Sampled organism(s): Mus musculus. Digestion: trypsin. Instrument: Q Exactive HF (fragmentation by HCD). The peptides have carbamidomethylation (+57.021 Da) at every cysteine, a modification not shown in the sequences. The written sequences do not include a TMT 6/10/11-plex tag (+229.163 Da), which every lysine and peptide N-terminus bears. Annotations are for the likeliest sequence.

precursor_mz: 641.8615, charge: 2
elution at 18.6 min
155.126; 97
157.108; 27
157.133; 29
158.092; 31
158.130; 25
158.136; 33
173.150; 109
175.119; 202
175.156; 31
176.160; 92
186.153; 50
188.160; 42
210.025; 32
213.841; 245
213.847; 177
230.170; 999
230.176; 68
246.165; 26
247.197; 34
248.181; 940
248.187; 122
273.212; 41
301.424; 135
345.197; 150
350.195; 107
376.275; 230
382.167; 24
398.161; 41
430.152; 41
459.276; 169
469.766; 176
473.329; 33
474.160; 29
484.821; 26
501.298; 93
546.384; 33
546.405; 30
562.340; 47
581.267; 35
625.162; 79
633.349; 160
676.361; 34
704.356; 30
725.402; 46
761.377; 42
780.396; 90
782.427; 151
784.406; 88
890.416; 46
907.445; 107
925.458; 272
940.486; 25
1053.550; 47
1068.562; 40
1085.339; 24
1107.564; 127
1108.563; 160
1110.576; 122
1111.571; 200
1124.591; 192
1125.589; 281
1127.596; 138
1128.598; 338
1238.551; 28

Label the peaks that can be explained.
376.275 = y1, 562.340 = y3, 725.402 = y4, 782.427 = y5, 469.766 = y6²⁺, 345.197 = b1, 501.298 = b2, 907.445 = b6, 704.356 = b4-NH3, 761.377 = b5-NH3, 890.416 = b6-NH3, 633.349 = precursor-NH3²⁺, 230.170 = tag ion

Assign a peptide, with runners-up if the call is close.
- DRGYGEK (98%)